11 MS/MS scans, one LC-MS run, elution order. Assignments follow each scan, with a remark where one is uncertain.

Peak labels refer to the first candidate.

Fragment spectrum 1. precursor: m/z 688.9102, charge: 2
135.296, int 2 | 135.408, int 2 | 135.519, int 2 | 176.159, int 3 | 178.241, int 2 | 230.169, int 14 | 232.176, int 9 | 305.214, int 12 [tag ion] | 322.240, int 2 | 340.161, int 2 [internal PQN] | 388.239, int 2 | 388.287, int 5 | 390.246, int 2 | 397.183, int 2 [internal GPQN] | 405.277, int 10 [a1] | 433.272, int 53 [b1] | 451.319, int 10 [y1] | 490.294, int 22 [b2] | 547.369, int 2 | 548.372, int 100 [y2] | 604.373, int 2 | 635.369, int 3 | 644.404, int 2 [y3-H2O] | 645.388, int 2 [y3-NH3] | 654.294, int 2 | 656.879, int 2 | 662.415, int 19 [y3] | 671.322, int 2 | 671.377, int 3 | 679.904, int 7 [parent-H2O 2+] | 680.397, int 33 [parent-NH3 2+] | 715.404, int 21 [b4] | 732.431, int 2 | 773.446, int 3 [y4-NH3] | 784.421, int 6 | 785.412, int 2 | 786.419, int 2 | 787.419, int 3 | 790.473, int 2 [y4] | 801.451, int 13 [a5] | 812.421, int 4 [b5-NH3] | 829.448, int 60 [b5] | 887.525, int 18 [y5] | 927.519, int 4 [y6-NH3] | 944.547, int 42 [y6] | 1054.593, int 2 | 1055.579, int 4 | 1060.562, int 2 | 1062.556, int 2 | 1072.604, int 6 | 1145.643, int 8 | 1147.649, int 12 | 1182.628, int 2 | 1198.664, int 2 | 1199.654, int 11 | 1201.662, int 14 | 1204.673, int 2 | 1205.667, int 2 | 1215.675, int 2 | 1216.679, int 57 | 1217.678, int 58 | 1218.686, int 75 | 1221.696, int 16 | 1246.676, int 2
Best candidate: [TMTpro]-QGPQNPK[TMTpro] 99%

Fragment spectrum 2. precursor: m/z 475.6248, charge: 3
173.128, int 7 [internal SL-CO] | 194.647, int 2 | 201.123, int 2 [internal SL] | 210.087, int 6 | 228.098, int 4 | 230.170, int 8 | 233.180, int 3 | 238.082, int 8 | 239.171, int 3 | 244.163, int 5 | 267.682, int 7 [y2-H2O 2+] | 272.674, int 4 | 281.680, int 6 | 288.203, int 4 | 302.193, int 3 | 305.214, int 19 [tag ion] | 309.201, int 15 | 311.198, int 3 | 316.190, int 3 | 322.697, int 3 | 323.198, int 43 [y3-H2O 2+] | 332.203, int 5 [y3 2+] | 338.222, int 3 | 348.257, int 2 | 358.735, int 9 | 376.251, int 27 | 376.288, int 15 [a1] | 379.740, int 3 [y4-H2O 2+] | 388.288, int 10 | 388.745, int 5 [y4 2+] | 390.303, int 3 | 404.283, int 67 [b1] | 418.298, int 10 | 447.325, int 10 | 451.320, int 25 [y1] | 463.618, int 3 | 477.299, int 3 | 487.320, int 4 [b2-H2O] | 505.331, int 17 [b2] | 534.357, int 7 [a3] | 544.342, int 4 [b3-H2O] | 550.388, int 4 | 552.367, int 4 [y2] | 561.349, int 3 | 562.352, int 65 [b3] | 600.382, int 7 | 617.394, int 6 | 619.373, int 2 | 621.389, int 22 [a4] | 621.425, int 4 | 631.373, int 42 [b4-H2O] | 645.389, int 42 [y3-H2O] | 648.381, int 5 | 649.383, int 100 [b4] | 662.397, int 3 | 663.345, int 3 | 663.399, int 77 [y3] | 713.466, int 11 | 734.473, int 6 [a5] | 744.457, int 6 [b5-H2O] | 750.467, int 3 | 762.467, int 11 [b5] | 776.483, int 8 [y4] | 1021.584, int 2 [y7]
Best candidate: [TMTpro]-VTGSLE[Dehydrated]TK[TMTpro] 55%; [TMTpro]-VTGSLET[Dehydrated]K[TMTpro] 35%
The site of the modification is ambiguous.

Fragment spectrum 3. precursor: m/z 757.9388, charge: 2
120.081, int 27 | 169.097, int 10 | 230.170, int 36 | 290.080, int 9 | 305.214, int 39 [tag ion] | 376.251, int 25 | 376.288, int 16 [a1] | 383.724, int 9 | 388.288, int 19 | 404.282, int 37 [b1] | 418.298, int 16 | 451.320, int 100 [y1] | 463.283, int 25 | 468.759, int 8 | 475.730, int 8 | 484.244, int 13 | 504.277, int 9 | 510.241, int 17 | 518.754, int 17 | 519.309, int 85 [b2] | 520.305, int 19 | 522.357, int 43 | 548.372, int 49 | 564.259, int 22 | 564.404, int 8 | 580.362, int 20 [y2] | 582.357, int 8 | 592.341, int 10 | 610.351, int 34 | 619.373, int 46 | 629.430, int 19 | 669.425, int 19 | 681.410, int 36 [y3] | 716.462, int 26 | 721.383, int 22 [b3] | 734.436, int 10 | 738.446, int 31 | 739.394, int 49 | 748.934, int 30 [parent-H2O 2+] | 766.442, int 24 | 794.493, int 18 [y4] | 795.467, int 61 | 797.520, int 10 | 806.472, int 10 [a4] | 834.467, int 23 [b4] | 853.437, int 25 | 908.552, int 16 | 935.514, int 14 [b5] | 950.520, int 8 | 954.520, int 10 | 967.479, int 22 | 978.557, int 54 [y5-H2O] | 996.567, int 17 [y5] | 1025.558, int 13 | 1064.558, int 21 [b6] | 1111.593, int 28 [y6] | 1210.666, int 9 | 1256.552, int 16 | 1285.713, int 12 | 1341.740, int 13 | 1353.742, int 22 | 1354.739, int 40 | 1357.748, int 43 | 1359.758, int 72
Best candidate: [TMTpro]-VDW[Oxidation]LTEK[TMTpro] 90%

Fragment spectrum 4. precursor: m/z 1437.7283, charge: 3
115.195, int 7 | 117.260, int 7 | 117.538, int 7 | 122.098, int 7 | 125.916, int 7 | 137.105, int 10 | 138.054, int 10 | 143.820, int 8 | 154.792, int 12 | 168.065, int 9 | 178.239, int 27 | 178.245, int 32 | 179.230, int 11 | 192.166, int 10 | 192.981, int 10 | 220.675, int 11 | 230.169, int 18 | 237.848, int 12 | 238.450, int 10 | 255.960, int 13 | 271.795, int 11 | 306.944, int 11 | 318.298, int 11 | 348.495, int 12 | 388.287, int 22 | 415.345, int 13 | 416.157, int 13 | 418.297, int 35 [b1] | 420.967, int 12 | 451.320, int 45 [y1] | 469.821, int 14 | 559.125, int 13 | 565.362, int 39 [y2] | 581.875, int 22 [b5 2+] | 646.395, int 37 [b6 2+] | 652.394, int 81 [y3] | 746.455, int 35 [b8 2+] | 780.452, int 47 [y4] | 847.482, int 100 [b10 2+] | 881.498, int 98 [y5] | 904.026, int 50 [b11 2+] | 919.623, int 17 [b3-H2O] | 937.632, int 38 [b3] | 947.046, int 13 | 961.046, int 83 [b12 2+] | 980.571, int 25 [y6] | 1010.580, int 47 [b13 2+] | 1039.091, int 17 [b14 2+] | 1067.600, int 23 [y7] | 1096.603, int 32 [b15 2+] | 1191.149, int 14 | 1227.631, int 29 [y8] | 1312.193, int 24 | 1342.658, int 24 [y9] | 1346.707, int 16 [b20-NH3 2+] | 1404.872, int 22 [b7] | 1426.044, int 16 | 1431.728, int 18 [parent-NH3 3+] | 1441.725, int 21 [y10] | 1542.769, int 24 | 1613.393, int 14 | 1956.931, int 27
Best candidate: [TMTpro]-ISK[TMTpro]PQELSSDLNVGDTSQNSC[Carbamidomethyl]VDC[Carbamidomethyl]SVTQSNK[TMTpro] at M+1 60%; [TMTpro]-ISK[TMTpro]PQELSSDLNVGDTSQN[Deamidated]SC[Carbamidomethyl]VDC[Carbamidomethyl]SVTQSNK[TMTpro] 30%; [TMTpro]-ISK[TMTpro]PQELSSDLNVGDTSQ[Deamidated]NSC[Carbamidomethyl]VDC[Carbamidomethyl]SVTQSNK[TMTpro] 5%
A deamidated peptide is hard to tell from a heavier isotope of the unmodified one.

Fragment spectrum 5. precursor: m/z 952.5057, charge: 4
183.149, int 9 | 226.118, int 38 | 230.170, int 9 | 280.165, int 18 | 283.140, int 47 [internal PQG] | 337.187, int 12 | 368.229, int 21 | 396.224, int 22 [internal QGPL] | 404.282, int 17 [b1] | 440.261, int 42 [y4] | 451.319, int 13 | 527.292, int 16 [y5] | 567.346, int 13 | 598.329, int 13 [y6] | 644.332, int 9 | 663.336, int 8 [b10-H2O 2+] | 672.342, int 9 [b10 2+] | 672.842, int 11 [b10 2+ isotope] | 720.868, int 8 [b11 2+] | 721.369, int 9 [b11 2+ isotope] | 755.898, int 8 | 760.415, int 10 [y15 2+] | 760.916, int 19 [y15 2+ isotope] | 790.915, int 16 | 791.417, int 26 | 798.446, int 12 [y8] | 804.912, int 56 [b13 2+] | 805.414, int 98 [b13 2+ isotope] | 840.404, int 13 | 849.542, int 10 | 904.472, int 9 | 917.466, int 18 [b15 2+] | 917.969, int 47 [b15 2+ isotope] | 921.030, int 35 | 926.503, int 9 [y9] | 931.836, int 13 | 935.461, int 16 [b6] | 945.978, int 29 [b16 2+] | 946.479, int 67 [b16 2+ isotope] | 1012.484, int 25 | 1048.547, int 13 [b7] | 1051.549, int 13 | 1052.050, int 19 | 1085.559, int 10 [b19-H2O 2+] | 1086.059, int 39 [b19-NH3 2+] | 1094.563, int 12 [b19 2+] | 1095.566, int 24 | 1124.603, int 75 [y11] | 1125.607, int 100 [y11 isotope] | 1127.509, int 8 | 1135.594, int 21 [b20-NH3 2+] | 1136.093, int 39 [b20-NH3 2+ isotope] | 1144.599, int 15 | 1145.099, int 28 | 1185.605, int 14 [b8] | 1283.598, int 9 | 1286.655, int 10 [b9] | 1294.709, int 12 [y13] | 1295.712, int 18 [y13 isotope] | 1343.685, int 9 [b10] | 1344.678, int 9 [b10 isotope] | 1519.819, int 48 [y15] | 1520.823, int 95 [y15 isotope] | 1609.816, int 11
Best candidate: [TMTpro]-VSGEEELHTGPPAPQGPLSVPQGLPTQSLASPPAR at M+1 90%

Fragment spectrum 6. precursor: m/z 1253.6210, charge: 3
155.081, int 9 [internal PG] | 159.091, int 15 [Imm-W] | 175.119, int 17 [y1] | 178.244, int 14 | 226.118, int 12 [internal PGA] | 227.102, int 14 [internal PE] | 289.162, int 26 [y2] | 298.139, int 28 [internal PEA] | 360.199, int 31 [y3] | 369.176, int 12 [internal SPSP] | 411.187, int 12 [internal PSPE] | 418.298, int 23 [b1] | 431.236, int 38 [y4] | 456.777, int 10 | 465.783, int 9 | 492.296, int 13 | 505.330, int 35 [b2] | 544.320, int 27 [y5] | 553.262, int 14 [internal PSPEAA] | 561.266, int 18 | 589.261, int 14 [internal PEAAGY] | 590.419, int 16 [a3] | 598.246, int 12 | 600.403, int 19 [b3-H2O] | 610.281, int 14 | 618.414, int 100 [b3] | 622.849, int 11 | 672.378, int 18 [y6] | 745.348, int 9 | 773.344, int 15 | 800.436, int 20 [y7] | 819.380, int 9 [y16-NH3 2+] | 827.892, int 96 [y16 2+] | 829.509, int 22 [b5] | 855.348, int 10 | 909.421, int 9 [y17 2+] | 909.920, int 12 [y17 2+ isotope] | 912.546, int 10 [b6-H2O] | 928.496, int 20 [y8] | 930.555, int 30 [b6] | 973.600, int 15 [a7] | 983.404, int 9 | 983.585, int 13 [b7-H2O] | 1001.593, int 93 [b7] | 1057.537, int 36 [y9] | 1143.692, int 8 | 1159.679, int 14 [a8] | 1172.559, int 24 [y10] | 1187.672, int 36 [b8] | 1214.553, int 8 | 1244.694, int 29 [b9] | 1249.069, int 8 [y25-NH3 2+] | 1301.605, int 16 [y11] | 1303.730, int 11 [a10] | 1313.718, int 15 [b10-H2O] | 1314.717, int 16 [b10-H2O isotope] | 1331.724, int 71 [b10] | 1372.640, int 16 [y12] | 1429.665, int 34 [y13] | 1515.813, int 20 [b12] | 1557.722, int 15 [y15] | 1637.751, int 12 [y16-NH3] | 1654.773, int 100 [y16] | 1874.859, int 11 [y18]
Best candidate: [TMTpro]-LSLPNTAWGSPSPEAAGYPGAGAEDEQQQLAANR at M+1 99%

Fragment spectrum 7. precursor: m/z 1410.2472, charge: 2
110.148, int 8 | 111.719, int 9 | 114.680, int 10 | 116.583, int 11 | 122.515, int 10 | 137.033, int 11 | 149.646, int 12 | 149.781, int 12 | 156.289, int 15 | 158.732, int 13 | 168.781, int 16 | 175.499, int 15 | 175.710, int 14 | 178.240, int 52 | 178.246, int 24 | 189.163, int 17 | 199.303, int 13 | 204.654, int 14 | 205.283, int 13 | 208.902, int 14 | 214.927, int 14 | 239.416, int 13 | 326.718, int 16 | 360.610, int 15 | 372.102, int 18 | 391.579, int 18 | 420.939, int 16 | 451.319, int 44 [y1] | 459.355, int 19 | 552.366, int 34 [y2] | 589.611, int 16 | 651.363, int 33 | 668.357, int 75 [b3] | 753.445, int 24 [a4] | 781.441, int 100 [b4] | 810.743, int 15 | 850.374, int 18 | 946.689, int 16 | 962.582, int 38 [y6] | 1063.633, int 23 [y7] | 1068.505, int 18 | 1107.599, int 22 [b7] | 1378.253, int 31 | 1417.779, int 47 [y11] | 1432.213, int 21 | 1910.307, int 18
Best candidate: [TMTpro]-FSELPTQM[Oxidation]FPEGATPAEITK[TMTpro] at M+1 90%

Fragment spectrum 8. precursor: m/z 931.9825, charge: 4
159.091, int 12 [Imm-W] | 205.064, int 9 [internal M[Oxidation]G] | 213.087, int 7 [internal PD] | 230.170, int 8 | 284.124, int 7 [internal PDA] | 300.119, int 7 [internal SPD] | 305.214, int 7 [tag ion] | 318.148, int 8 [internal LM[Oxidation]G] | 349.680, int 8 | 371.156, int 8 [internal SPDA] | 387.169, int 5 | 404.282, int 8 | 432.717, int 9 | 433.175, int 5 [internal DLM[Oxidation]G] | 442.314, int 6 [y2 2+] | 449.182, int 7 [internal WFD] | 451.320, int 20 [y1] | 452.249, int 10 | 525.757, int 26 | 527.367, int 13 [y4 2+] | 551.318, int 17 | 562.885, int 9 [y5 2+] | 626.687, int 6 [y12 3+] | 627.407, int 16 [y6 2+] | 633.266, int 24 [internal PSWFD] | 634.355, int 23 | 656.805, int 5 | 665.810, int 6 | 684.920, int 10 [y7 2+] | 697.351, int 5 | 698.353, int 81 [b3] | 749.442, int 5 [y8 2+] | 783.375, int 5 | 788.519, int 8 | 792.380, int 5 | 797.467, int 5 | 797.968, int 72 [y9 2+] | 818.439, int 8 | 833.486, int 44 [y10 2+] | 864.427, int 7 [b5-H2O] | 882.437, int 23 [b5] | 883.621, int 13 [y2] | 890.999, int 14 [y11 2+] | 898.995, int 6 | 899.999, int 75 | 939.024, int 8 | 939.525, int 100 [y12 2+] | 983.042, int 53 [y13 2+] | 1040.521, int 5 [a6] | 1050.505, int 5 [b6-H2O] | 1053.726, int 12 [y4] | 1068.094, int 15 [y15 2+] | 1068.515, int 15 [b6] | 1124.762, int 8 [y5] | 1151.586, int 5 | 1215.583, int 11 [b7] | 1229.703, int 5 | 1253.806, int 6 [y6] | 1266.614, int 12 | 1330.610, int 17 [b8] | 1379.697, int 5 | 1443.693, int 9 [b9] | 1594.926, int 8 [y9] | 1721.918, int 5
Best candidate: [TMTpro]-M[Dioxidation]VMPSWFDLM[Oxidation]GLSPDAPEDEAGIK[TMTpro]K[TMTpro] 45%; [TMTpro]-MVM[Dioxidation]PSWFDLM[Oxidation]GLSPDAPEDEAGIK[TMTpro]K[TMTpro] 45%
The site of the modification is ambiguous.

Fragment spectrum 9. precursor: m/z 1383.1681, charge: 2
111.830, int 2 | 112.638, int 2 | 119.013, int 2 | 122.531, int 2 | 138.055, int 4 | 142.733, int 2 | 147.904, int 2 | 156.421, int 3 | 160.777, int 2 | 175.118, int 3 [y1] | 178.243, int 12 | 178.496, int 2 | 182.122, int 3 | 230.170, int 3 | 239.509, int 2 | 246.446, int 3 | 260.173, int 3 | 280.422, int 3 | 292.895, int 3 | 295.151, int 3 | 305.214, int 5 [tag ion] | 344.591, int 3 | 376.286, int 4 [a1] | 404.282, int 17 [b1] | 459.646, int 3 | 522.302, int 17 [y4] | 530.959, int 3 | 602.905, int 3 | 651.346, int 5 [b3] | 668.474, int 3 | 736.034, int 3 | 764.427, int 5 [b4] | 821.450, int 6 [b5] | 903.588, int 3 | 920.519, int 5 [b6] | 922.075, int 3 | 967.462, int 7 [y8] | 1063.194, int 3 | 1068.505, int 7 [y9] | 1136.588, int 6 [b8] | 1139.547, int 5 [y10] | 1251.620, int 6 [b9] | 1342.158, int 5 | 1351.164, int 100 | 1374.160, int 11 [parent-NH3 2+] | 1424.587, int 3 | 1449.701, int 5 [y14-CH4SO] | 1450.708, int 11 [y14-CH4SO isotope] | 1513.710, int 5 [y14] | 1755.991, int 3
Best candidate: [TMTpro]-VSC[Carbamidomethyl]LGVTDDGM[Oxidation]AVATGSWDSFLR at M+1 99%

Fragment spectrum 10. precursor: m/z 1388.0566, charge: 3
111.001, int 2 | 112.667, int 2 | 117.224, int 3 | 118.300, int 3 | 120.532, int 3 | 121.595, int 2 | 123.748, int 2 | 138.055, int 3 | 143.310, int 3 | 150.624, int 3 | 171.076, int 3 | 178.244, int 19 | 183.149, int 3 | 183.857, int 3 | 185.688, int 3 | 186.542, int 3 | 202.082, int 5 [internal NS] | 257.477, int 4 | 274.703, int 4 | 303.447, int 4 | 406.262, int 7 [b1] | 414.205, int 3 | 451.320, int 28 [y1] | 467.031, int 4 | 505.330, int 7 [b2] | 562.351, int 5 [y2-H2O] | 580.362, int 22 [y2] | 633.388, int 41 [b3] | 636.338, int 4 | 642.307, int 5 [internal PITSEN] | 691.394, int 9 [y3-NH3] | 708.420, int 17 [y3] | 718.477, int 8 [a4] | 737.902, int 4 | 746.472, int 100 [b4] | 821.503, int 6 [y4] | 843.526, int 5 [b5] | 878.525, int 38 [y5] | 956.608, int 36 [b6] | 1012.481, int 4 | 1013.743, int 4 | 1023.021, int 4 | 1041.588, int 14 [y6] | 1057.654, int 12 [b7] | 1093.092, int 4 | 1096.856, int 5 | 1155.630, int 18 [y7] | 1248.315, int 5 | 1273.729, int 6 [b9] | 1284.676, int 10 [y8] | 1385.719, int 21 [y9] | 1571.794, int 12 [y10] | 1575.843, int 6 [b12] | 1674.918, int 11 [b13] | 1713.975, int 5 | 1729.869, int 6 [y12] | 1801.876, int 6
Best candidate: [TMTpro]-TVQIPITSENSTVGLSNTDVASAWTENYGLQEK[TMTpro] at M+1 98%

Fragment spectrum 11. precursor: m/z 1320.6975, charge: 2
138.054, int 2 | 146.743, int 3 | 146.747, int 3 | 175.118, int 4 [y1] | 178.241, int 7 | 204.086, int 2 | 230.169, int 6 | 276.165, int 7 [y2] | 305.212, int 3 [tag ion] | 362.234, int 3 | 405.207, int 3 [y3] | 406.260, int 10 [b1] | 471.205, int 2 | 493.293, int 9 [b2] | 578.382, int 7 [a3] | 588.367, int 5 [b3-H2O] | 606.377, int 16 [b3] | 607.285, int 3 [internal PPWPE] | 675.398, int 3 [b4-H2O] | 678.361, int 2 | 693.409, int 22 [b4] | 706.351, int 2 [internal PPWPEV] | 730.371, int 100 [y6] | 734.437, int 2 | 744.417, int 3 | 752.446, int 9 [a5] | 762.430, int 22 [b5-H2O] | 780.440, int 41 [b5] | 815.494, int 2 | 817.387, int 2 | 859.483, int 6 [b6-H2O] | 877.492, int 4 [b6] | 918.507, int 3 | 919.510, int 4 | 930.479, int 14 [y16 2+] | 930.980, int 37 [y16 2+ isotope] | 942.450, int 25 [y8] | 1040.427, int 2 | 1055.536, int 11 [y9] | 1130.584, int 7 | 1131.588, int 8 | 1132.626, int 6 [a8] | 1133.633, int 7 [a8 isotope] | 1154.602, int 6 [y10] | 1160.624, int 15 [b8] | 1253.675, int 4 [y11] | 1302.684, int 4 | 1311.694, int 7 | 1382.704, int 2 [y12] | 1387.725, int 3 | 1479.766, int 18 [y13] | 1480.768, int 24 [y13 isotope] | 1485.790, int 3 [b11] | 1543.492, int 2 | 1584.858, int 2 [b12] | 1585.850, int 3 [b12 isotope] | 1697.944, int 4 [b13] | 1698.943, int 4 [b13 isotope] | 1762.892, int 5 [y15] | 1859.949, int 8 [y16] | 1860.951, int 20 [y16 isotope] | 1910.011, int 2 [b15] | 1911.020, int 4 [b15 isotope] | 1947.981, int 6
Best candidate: [TMTpro]-TSLSSPPWPEVVLPDPVEETR at M+1 99%

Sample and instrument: Origin (species): Homo sapiens. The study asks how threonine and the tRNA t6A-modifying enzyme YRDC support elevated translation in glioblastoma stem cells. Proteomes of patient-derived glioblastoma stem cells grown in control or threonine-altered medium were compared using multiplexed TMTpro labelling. Cleaved with trypsin. Peptides were fragmented with HCD and the spectra were recorded on Orbitrap Fusion Lumos.